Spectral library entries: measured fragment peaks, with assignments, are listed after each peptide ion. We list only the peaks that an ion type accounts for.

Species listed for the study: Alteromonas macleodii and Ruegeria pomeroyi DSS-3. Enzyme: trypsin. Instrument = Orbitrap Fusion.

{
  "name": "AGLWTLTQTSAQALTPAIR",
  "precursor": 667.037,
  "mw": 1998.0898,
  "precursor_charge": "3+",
  "mz": [157.133, 158.092, 159.076, 159.091, 169.097, 175.119, 185.128, 187.144, 197.128, 200.102, 212.103, 215.138, 228.650, 230.113, 242.150, 271.176, 288.202, 400.234, 426.253, 428.230, 439.269, 456.293, 511.265, 529.276, 557.340, 624.351, 670.425, 741.460, 852.496, 853.466, 869.522, 940.563, 1027.594, 1128.639],
  "intensity": [149, 93, 117, 519, 68, 429, 121, 149, 74, 186, 82, 148, 90, 179, 161, 76, 369, 108, 90, 186, 148, 999, 108, 127, 672, 70, 661, 755, 81, 100, 300, 137, 153, 116],
  "assignment": ["int AL-CO", "y1-NH3", "int SA", "imm. W", "int PA", "y1", "int AL", "int TL-CO", "int TL-H2O", "int AQ", "int TQ-H2O", "int TL", "y4(2+)", "int TQ", "b3", "y2-NH3", "y2", "a4", "y8-H2O(2+)", "b4", "y4-NH3", "y4", "b5-H2O", "b5", "y5", "b6-H2O", "y6", "y7", "y8-NH3", "b8-H2O", "y8", "y9", "y10", "y11"]
}
Confidence in the match: 99%

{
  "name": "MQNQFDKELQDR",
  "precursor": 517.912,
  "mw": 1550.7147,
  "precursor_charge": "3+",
  "mz": [158.092, 175.119, 243.079, 243.108, 260.106, 290.145, 394.716, 401.179, 418.204, 452.230, 525.765, 531.290, 580.789, 581.283, 589.796, 638.302, 642.322, 646.814, 660.330, 701.836, 702.333, 710.840, 788.425, 903.450, 1050.521],
  "intensity": [98, 999, 217, 369, 292, 205, 125, 102, 435, 87, 165, 716, 135, 272, 84, 148, 126, 350, 665, 134, 681, 109, 450, 476, 449],
  "assignment": ["y1-NH3", "y1", "b2-NH3", "int QN", "b2", "y2", "y6(2+)", "y3-NH3", "y3", "y7(2+)", "y8(2+)", "y4", "y9-H2O(2+)", "y9-NH3(2+)", "y9(2+)", "y10-NH3(2+)", "y5-H2O", "y10(2+)", "y5", "y11-H2O(2+)", "y11-NH3(2+)", "y11(2+)", "y6", "y7", "y8"]
}
Confidence in the match: 99%

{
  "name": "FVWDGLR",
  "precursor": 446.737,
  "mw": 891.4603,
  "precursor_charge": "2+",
  "mz": [158.092, 159.091, 175.119, 219.149, 247.144, 286.137, 302.113, 315.155, 328.197, 345.224, 359.134, 443.225, 460.251, 629.304, 646.329, 745.398],
  "intensity": [56, 195, 202, 824, 108, 42, 26, 116, 46, 705, 46, 35, 215, 63, 999, 125],
  "assignment": ["y1-NH3", "imm. W", "y1", "a2", "b2", "int DGL", "int WD", "y5-NH3(2+)", "y3-NH3", "y3", "int WDG", "y4-NH3", "y4", "y5-NH3", "y5", "y6"]
}
Confidence in the match: 99%

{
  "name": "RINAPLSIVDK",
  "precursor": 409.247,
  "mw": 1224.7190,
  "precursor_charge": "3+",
  "mz": [169.097, 173.128, 183.149, 185.165, 201.123, 211.144, 213.159, 215.101, 242.198, 244.129, 245.111, 253.166, 262.139, 270.193, 276.666, 280.165, 296.196, 298.176, 300.191, 314.208, 328.186, 343.198, 356.240, 361.208, 367.207, 377.230, 384.234, 386.234, 415.218, 427.277, 438.245, 455.272, 474.291, 552.321, 561.323, 637.414, 656.401, 665.408, 674.407, 724.447, 734.430, 752.441, 753.446, 771.460],
  "intensity": [17, 180, 86, 34, 150, 35, 13, 16, 14, 41, 25, 14, 324, 54, 18, 24, 44, 35, 16, 19, 12, 16, 49, 255, 34, 17, 323, 37, 21, 562, 55, 999, 57, 17, 270, 56, 16, 59, 91, 13, 27, 21, 21, 34],
  "assignment": ["int AP", "int LS-CO", "int PL-CO", "int IV-CO", "int LS", "int PL", "int IV", "int VD", "a2", "y2-H2O", "y2-NH3", "b2-NH3", "y2", "b2", "b5(2+)", "int PLS-H2O", "int LSI-H2O", "int PLS", "int SIV", "int LSI", "int IVD", "y3-H2O", "a3", "y3", "b3-NH3", "y7-H2O(2+)", "b3", "y7(2+)", "int SIVD", "a4", "b4-NH3", "b4", "y4", "b5", "y5", "a6", "y6-H2O", "b6", "y6", "a7", "b7-H2O", "b7", "y7-H2O", "y7"]
}
Confidence in the match: 99%

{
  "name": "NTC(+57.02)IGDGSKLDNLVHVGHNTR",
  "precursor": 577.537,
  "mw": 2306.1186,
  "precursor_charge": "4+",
  "mz": [175.119, 188.103, 209.140, 216.098, 230.077, 237.134, 244.075, 246.127, 262.085, 274.121, 342.181, 343.161, 376.126, 390.209, 410.712, 460.246, 527.266, 549.628, 573.284, 573.805, 584.289, 606.978, 631.323, 644.673, 683.357, 687.864, 698.014, 751.914, 820.416, 823.940, 901.453, 909.964, 919.486, 1146.606],
  "intensity": [219, 323, 97, 265, 73, 129, 76, 579, 123, 89, 75, 104, 84, 90, 427, 97, 157, 157, 103, 122, 999, 349, 137, 216, 623, 196, 128, 76, 718, 91, 115, 261, 192, 88],
  "assignment": ["y1", "a2", "int VH-CO", "b2", "int DN", "int VH", "int TC(+57.02)-H2O", "int C(+57.02)I-CO", "int TC(+57.02)", "int C(+57.02)I", "y6(2+)", "int LDN", "b3", "y3", "y7(2+)", "y8(2+)", "y4", "y15(3+)", "precursor-NH3(4+)", "y10(2+)", "y5", "y17(3+)", "y11(2+)", "y18(3+)", "y6", "y12(2+)", "y19(3+)", "y13(2+)", "y7", "y15(2+)", "y17-NH3(2+)", "y17(2+)", "y8", "y10"]
}
Confidence in the match: 99%

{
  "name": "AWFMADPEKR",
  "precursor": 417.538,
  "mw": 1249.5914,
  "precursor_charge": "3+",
  "mz": [159.077, 159.091, 175.090, 175.119, 187.072, 199.108, 203.085, 227.102, 230.129, 251.121, 258.123, 265.158, 279.116, 286.187, 303.213, 306.160, 318.111, 322.671, 334.153, 350.154, 355.198, 358.190, 405.193, 423.710, 432.258, 465.180, 497.245, 512.287, 529.309, 644.334, 698.349, 715.372, 846.413, 993.480],
  "intensity": [12, 155, 48, 214, 20, 17, 34, 28, 360, 469, 214, 229, 154, 28, 288, 46, 49, 34, 17, 20, 15, 44, 12, 97, 62, 24, 60, 45, 999, 100, 12, 351, 103, 12],
  "assignment": ["int AD-CO", "imm. W", "int MA-CO", "y1", "int AD", "int PE-CO", "int MA", "int PE", "a2", "int FM-CO", "b2", "y4(2+)", "int FM", "y2-NH3", "y2", "int WF-CO", "int MAD", "y5(2+)", "int WF", "int FMA", "int PEK", "y6(2+)", "b3", "y7(2+)", "y3", "int FMAD", "y8(2+)", "y4-NH3", "y4", "y5", "y6-NH3", "y6", "y7", "y8"]
}
Confidence in the match: 99%